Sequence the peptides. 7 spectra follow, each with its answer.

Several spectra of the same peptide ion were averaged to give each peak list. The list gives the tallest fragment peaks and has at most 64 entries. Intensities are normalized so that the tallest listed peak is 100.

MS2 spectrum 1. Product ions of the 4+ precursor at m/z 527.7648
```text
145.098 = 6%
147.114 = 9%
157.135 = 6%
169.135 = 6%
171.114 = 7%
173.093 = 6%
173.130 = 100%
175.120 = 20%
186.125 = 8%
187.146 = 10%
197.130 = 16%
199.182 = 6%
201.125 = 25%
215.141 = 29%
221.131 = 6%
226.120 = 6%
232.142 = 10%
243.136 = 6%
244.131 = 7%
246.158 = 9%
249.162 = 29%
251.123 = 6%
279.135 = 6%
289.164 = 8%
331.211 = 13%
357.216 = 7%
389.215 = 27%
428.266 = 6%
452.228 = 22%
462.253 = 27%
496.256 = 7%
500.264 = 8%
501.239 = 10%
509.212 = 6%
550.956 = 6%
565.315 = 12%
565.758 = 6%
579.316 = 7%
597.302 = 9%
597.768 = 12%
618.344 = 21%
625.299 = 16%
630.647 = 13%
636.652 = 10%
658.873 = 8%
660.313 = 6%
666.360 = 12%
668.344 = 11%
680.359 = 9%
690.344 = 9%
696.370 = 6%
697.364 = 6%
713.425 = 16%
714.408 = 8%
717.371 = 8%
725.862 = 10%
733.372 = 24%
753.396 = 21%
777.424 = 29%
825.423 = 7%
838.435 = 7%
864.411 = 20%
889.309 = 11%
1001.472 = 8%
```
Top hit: SLEEAKAHLQHMDGVMVGR (0.99)
Chemical formula: C88H146N28O28S2 | Calculated mass: 2107.0303 Da | Share of listed intensity explained: 38% | Cleavages seen: 12 of 18
Peak labels:
```text
145.098 = 6% [n/a]
147.114 = 9% [n/a]
157.135 = 6% [n/a]
169.135 = 6% [n/a]
171.114 = 7% [n/a]
173.093 = 6% [n/a]
173.130 = 100% [a2]
175.120 = 20% [y1]
186.125 = 8% [n/a]
187.146 = 10% [n/a]
197.130 = 16% [n/a]
199.182 = 6% [n/a]
201.125 = 25% [b2]
215.141 = 29% [n/a]
221.131 = 6% [n/a]
226.120 = 6% [n/a]
232.142 = 10% [y2]
243.136 = 6% [n/a]
244.131 = 7% [n/a]
246.158 = 9% [n/a]
249.162 = 29% [n/a]
251.123 = 6% [n/a]
279.135 = 6% [n/a]
289.164 = 8% [n/a]
331.211 = 13% [y3]
357.216 = 7% [n/a]
389.215 = 27% [n/a]
428.266 = 6% [n/a]
452.228 = 22% [n/a]
462.253 = 27% [y4]
496.256 = 7% [n/a]
500.264 = 8% [n/a]
501.239 = 10% [y9^2]
509.212 = 6% [n/a]
550.956 = 6% [n/a]
565.315 = 12% [n/a]
565.758 = 6% [n/a]
579.316 = 7% [n/a]
597.302 = 9% [n/a]
597.768 = 12% [n/a]
618.344 = 21% [y6]
625.299 = 16% [n/a]
630.647 = 13% [n/a]
636.652 = 10% [y17^3]
658.873 = 8% [n/a]
660.313 = 6% [n/a]
666.360 = 12% [n/a]
668.344 = 11% [n/a]
680.359 = 9% [n/a]
690.344 = 9% [y12^2]
696.370 = 6% [n/a]
697.364 = 6% [n/a]
713.425 = 16% [n/a]
714.408 = 8% [n/a]
717.371 = 8% [n/a]
725.862 = 10% [y13^2]
733.372 = 24% [y7]
753.396 = 21% [n/a]
777.424 = 29% [n/a]
825.423 = 7% [y15^2]
838.435 = 7% [n/a]
864.411 = 20% [y8]
889.309 = 11% [n/a]
1001.472 = 8% [y9]
```

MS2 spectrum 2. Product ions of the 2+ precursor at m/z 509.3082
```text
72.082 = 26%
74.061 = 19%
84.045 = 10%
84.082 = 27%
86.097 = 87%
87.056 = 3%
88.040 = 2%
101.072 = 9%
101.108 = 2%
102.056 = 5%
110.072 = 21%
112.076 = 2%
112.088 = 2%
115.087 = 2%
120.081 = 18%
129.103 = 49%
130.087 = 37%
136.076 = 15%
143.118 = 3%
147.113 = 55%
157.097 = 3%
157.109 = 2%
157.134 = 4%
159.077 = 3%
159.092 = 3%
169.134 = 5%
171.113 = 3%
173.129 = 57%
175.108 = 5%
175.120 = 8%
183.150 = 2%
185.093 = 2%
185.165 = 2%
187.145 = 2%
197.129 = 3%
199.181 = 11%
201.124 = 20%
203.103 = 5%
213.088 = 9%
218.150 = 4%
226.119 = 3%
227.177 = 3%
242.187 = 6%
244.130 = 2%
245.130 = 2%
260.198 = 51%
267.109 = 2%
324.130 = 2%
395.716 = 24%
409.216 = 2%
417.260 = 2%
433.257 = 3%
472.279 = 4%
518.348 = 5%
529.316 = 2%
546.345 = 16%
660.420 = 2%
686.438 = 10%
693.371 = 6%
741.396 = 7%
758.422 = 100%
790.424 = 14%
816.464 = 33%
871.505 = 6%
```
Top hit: RLYLPDIK (0.98)
Chemical formula: C48H80N12O12 | Calculated mass: 1016.6019 Da | Share of listed intensity explained: 57% | Cleavages seen: 4 of 7
Peak labels:
```text
72.082 = 26% [n/a]
74.061 = 19% [n/a]
84.045 = 10% [n/a]
84.082 = 27% [imm(K-NH3)]
86.097 = 87% [imm(L/I)]
87.056 = 3% [n/a]
88.040 = 2% [imm(D)]
101.072 = 9% [n/a]
101.108 = 2% [imm(K)]
102.056 = 5% [n/a]
110.072 = 21% [n/a]
112.076 = 2% [n/a]
112.088 = 2% [imm(R-NH3)]
115.087 = 2% [n/a]
120.081 = 18% [n/a]
129.103 = 49% [y1-H2O]
130.087 = 37% [y1-NH3]
136.076 = 15% [imm(Y)]
143.118 = 3% [n/a]
147.113 = 55% [y1]
157.097 = 3% [n/a]
157.109 = 2% [n/a]
157.134 = 4% [n/a]
159.077 = 3% [n/a]
159.092 = 3% [n/a]
169.134 = 5% [n/a]
171.113 = 3% [n/a]
173.129 = 57% [n/a]
175.108 = 5% [n/a]
175.120 = 8% [n/a]
183.150 = 2% [n/a]
185.093 = 2% [internal PD-CO]
185.165 = 2% [n/a]
187.145 = 2% [n/a]
197.129 = 3% [n/a]
199.181 = 11% [n/a]
201.124 = 20% [n/a]
203.103 = 5% [n/a]
213.088 = 9% [internal PD]
218.150 = 4% [n/a]
226.119 = 3% [n/a]
227.177 = 3% [n/a]
242.187 = 6% [y2-H2O]
244.130 = 2% [n/a]
245.130 = 2% [n/a]
260.198 = 51% [y2]
267.109 = 2% [n/a]
324.130 = 2% [n/a]
395.716 = 24% [n/a]
409.216 = 2% [n/a]
417.260 = 2% [n/a]
433.257 = 3% [b3]
472.279 = 4% [y4]
518.348 = 5% [a4]
529.316 = 2% [b4-NH3]
546.345 = 16% [b4]
660.420 = 2% [n/a]
686.438 = 10% [n/a]
693.371 = 6% [n/a]
741.396 = 7% [b6-NH3]
758.422 = 100% [b6]
790.424 = 14% [n/a]
816.464 = 33% [n/a]
871.505 = 6% [b7]
```

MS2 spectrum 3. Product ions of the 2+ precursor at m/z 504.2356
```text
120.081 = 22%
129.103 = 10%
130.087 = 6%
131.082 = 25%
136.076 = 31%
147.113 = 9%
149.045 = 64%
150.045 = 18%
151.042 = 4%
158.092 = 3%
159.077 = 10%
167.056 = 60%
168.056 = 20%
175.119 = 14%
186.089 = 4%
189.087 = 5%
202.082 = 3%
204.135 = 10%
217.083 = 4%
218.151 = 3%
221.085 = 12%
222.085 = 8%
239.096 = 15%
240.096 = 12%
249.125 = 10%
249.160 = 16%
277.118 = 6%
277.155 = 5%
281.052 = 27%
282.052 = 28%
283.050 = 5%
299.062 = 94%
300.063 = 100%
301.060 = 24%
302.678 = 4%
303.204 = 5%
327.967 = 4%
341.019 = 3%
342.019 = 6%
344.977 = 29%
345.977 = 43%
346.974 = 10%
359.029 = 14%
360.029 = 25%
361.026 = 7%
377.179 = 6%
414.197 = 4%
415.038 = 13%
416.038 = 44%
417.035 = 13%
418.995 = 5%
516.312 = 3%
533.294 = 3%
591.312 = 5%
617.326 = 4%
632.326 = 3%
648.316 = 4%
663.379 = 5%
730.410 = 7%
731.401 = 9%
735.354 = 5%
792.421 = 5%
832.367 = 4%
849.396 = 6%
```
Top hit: SANSDETVGK (0.90)
Chemical formula: C39H66N12O19 | Calculated mass: 1006.4567 Da | Share of listed intensity explained: 10% | Cleavages seen: 7 of 9
Peak labels:
```text
120.081 = 22% [n/a]
129.103 = 10% [y1-H2O]
130.087 = 6% [y1-NH3]
131.082 = 25% [a2]
136.076 = 31% [n/a]
147.113 = 9% [y1]
149.045 = 64% [n/a]
150.045 = 18% [n/a]
151.042 = 4% [n/a]
158.092 = 3% [n/a]
159.077 = 10% [b2]
167.056 = 60% [n/a]
168.056 = 20% [n/a]
175.119 = 14% [n/a]
186.089 = 4% [n/a]
189.087 = 5% [n/a]
202.082 = 3% [n/a]
204.135 = 10% [y2]
217.083 = 4% [n/a]
218.151 = 3% [n/a]
221.085 = 12% [n/a]
222.085 = 8% [n/a]
239.096 = 15% [n/a]
240.096 = 12% [n/a]
249.125 = 10% [n/a]
249.160 = 16% [n/a]
277.118 = 6% [n/a]
277.155 = 5% [n/a]
281.052 = 27% [n/a]
282.052 = 28% [n/a]
283.050 = 5% [n/a]
299.062 = 94% [n/a]
300.063 = 100% [n/a]
301.060 = 24% [n/a]
302.678 = 4% [n/a]
303.204 = 5% [y3]
327.967 = 4% [n/a]
341.019 = 3% [n/a]
342.019 = 6% [n/a]
344.977 = 29% [n/a]
345.977 = 43% [n/a]
346.974 = 10% [n/a]
359.029 = 14% [n/a]
360.029 = 25% [n/a]
361.026 = 7% [n/a]
377.179 = 6% [n/a]
414.197 = 4% [n/a]
415.038 = 13% [n/a]
416.038 = 44% [n/a]
417.035 = 13% [n/a]
418.995 = 5% [n/a]
516.312 = 3% [n/a]
533.294 = 3% [y5]
591.312 = 5% [n/a]
617.326 = 4% [n/a]
632.326 = 3% [n/a]
648.316 = 4% [y6]
663.379 = 5% [n/a]
730.410 = 7% [n/a]
731.401 = 9% [n/a]
735.354 = 5% [y7]
792.421 = 5% [n/a]
832.367 = 4% [y8-NH3]
849.396 = 6% [y8]
```

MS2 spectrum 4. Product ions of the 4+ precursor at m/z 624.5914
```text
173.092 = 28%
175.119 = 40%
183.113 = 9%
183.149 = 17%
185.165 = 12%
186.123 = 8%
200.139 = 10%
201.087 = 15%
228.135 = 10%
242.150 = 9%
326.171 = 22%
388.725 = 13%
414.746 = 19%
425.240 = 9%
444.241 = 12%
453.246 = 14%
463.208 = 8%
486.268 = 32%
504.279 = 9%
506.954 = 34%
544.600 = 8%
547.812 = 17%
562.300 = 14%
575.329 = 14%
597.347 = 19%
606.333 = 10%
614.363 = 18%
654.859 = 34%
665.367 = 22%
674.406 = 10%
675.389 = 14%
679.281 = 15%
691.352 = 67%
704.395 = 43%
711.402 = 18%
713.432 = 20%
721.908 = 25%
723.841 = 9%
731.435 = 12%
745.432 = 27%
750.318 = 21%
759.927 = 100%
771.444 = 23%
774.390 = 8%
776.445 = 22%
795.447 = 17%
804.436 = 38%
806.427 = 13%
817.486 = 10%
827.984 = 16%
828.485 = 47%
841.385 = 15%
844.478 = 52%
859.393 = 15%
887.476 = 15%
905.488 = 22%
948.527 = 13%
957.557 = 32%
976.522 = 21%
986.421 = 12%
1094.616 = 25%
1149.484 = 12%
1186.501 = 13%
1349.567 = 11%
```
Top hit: SLRN(deam)YGITAPIDVHLMVKPVDR (0.98)
Chemical formula: C111H183N31O32S | Calculated mass: 2494.3366 Da | Share of listed intensity explained: 40% | Cleavages seen: 12 of 21
Peak labels:
```text
173.092 = 28% [n/a]
175.119 = 40% [y1]
183.113 = 9% [b2-H2O]
183.149 = 17% [n/a]
185.165 = 12% [n/a]
186.123 = 8% [n/a]
200.139 = 10% [n/a]
201.087 = 15% [n/a]
228.135 = 10% [n/a]
242.150 = 9% [n/a]
326.171 = 22% [internal PID]
388.725 = 13% [n/a]
414.746 = 19% [n/a]
425.240 = 9% [internal PIDV]
444.241 = 12% [n/a]
453.246 = 14% [n/a]
463.208 = 8% [n/a]
486.268 = 32% [y4]
504.279 = 9% [n/a]
506.954 = 34% [y13^3]
544.600 = 8% [n/a]
547.812 = 17% [y9^2]
562.300 = 14% [internal PIDVH]
575.329 = 14% [n/a]
597.347 = 19% [y10^2]
606.333 = 10% [n/a]
614.363 = 18% [y5]
654.859 = 34% [y11^2]
665.367 = 22% [n/a]
674.406 = 10% [n/a]
675.389 = 14% [internal PIDVHL]
679.281 = 15% [n/a]
691.352 = 67% [n/a]
704.395 = 43% [n/a]
711.402 = 18% [y12^2]
713.432 = 20% [y6]
721.908 = 25% [n/a]
723.841 = 9% [n/a]
731.435 = 12% [n/a]
745.432 = 27% [n/a]
750.318 = 21% [n/a]
759.927 = 100% [y13^2]
771.444 = 23% [n/a]
774.390 = 8% [n/a]
776.445 = 22% [n/a]
795.447 = 17% [y14^2]
804.436 = 38% [n/a]
806.427 = 13% [n/a]
817.486 = 10% [n/a]
827.984 = 16% [n/a]
828.485 = 47% [n/a]
841.385 = 15% [n/a]
844.478 = 52% [y7]
859.393 = 15% [n/a]
887.476 = 15% [n/a]
905.488 = 22% [n/a]
948.527 = 13% [n/a]
957.557 = 32% [y8]
976.522 = 21% [n/a]
986.421 = 12% [n/a]
1094.616 = 25% [y9]
1149.484 = 12% [n/a]
1186.501 = 13% [n/a]
1349.567 = 11% [n/a]
```

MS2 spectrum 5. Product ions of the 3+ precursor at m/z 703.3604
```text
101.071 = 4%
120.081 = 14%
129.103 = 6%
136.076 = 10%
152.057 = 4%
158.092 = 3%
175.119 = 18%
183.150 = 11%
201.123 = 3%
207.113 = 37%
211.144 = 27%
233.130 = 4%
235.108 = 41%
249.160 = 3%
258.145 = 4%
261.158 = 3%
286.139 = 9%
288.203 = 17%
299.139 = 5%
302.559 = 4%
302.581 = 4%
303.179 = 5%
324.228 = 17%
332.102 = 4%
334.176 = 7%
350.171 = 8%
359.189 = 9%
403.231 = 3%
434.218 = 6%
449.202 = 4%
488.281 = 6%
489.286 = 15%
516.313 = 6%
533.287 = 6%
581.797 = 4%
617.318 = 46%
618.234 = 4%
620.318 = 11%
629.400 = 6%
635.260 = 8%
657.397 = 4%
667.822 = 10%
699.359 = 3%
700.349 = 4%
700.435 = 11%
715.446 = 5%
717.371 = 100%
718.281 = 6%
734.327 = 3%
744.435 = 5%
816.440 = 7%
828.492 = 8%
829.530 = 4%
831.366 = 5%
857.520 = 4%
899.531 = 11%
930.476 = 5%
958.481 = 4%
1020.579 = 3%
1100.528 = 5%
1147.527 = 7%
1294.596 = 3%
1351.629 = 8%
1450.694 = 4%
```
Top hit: SFVPLIVGFGC(cam)N(deam)VPSVMGAR (0.99)
Chemical formula: C95H150N24O26S2 | Calculated mass: 2107.0595 Da | Share of listed intensity explained: 53% | Cleavages seen: 10 of 19
Peak labels:
```text
101.071 = 4% [n/a]
120.081 = 14% [imm(F)]
129.103 = 6% [n/a]
136.076 = 10% [n/a]
152.057 = 4% [n/a]
158.092 = 3% [y1-NH3]
175.119 = 18% [y1]
183.150 = 11% [internal PL-CO]
201.123 = 3% [n/a]
207.113 = 37% [a2]
211.144 = 27% [internal PL]
233.130 = 4% [n/a]
235.108 = 41% [b2]
249.160 = 3% [n/a]
258.145 = 4% [n/a]
261.158 = 3% [n/a]
286.139 = 9% [n/a]
288.203 = 17% [n/a]
299.139 = 5% [n/a]
302.559 = 4% [n/a]
302.581 = 4% [n/a]
303.179 = 5% [y3]
324.228 = 17% [internal PLI]
332.102 = 4% [n/a]
334.176 = 7% [b3]
350.171 = 8% [n/a]
359.189 = 9% [y7^2]
403.231 = 3% [n/a]
434.218 = 6% [y4]
449.202 = 4% [n/a]
488.281 = 6% [n/a]
489.286 = 15% [n/a]
516.313 = 6% [n/a]
533.287 = 6% [y5]
581.797 = 4% [n/a]
617.318 = 46% [n/a]
618.234 = 4% [n/a]
620.318 = 11% [y6]
629.400 = 6% [a6]
635.260 = 8% [n/a]
657.397 = 4% [b6]
667.822 = 10% [n/a]
699.359 = 3% [y7-H2O]
700.349 = 4% [y7-NH3]
700.435 = 11% [n/a]
715.446 = 5% [n/a]
717.371 = 100% [y7]
718.281 = 6% [n/a]
734.327 = 3% [n/a]
744.435 = 5% [n/a]
816.440 = 7% [y8]
828.492 = 8% [n/a]
829.530 = 4% [n/a]
831.366 = 5% [n/a]
857.520 = 4% [n/a]
899.531 = 11% [n/a]
930.476 = 5% [n/a]
958.481 = 4% [n/a]
1020.579 = 3% [n/a]
1100.528 = 5% [n/a]
1147.527 = 7% [n/a]
1294.596 = 3% [n/a]
1351.629 = 8% [n/a]
1450.694 = 4% [n/a]
```

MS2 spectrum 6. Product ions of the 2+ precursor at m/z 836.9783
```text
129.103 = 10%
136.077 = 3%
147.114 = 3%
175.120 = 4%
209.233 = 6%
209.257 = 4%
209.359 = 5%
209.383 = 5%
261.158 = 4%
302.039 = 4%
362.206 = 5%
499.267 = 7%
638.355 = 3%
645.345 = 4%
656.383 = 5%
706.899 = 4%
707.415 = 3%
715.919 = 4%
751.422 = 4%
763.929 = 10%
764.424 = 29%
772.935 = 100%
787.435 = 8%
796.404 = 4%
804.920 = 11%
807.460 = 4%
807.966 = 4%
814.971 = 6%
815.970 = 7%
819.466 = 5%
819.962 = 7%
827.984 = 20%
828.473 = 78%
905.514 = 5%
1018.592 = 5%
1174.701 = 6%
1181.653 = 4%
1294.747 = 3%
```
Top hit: RVNERIPVAYLTNK (0.99)
Chemical formula: C74H125N23O21 | Calculated mass: 1671.9420 Da | Share of listed intensity explained: 43% | Cleavages seen: 7 of 13
Peak labels:
```text
129.103 = 10% [y1-H2O]
136.077 = 3% [imm(Y)]
147.114 = 3% [y1]
175.120 = 4% [n/a]
209.233 = 6% [n/a]
209.257 = 4% [n/a]
209.359 = 5% [n/a]
209.383 = 5% [n/a]
261.158 = 4% [y2]
302.039 = 4% [n/a]
362.206 = 5% [y3]
499.267 = 7% [b4]
638.355 = 3% [y5]
645.345 = 4% [n/a]
656.383 = 5% [b11^2]
706.899 = 4% [n/a]
707.415 = 3% [n/a]
715.919 = 4% [n/a]
751.422 = 4% [b6-NH3]
763.929 = 10% [b13^2]
764.424 = 29% [n/a]
772.935 = 100% [n/a]
787.435 = 8% [n/a]
796.404 = 4% [n/a]
804.920 = 11% [n/a]
807.460 = 4% [n/a]
807.966 = 4% [n/a]
814.971 = 6% [n/a]
815.970 = 7% [n/a]
819.466 = 5% [n/a]
819.962 = 7% [n/a]
827.984 = 20% [p-H2O^2]
828.473 = 78% [p-NH3^2]
905.514 = 5% [y8]
1018.592 = 5% [y9]
1174.701 = 6% [y10]
1181.653 = 4% [b10-NH3]
1294.747 = 3% [b11-NH3]
```

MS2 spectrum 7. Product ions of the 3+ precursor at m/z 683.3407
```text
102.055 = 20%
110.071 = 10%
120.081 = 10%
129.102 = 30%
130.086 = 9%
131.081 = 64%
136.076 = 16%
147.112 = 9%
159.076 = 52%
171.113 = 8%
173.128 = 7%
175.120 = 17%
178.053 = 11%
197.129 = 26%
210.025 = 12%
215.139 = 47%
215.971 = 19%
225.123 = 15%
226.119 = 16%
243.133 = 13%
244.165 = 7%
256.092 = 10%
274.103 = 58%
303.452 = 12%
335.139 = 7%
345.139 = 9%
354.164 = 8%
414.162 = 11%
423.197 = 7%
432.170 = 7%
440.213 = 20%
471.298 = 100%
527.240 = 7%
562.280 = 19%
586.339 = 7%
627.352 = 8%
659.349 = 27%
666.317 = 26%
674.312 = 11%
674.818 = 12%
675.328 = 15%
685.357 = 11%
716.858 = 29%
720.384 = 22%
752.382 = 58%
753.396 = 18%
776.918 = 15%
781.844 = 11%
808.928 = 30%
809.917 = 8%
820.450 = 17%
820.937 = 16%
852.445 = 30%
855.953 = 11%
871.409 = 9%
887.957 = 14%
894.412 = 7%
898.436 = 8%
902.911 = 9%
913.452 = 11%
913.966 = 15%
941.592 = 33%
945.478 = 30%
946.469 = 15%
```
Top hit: SADASLADM(ox)NDPSLITVRR (0.99)
Chemical formula: C83H142N26O32S | Calculated mass: 2047.0004 Da | Share of listed intensity explained: 60% | Cleavages seen: 9 of 18
Peak labels:
```text
102.055 = 20% [n/a]
110.071 = 10% [n/a]
120.081 = 10% [n/a]
129.102 = 30% [n/a]
130.086 = 9% [n/a]
131.081 = 64% [a2]
136.076 = 16% [n/a]
147.112 = 9% [n/a]
159.076 = 52% [b2]
171.113 = 8% [n/a]
173.128 = 7% [n/a]
175.120 = 17% [y1]
178.053 = 11% [n/a]
197.129 = 26% [internal IT-H2O]
210.025 = 12% [n/a]
215.139 = 47% [internal IT]
215.971 = 19% [n/a]
225.123 = 15% [n/a]
226.119 = 16% [n/a]
243.133 = 13% [n/a]
244.165 = 7% [n/a]
256.092 = 10% [b3-H2O]
274.103 = 58% [b3]
303.452 = 12% [n/a]
335.139 = 7% [n/a]
345.139 = 9% [b4]
354.164 = 8% [n/a]
414.162 = 11% [b5-H2O]
423.197 = 7% [n/a]
432.170 = 7% [b5]
440.213 = 20% [n/a]
471.298 = 100% [y8^2]
527.240 = 7% [b6-H2O]
562.280 = 19% [n/a]
586.339 = 7% [n/a]
627.352 = 8% [y11-CH4SO^2]
659.349 = 27% [y11^2]
666.317 = 26% [n/a]
674.312 = 11% [n/a]
674.818 = 12% [n/a]
675.328 = 15% [n/a]
685.357 = 11% [n/a]
716.858 = 29% [y12^2]
720.384 = 22% [y13-CH4SO^2]
752.382 = 58% [y13^2]
753.396 = 18% [n/a]
776.918 = 15% [y14-CH4SO^2]
781.844 = 11% [n/a]
808.928 = 30% [y14^2]
809.917 = 8% [n/a]
820.450 = 17% [y15-CH4SO^2]
820.937 = 16% [n/a]
852.445 = 30% [y15^2]
855.953 = 11% [y16-CH4SO^2]
871.409 = 9% [n/a]
887.957 = 14% [y16^2]
894.412 = 7% [n/a]
898.436 = 8% [n/a]
902.911 = 9% [n/a]
913.452 = 11% [n/a]
913.966 = 15% [n/a]
941.592 = 33% [y8]
945.478 = 30% [y17^2]
946.469 = 15% [n/a]
```

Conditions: The sample was obtained from Escherichia coli. Fragmentation used: HCD.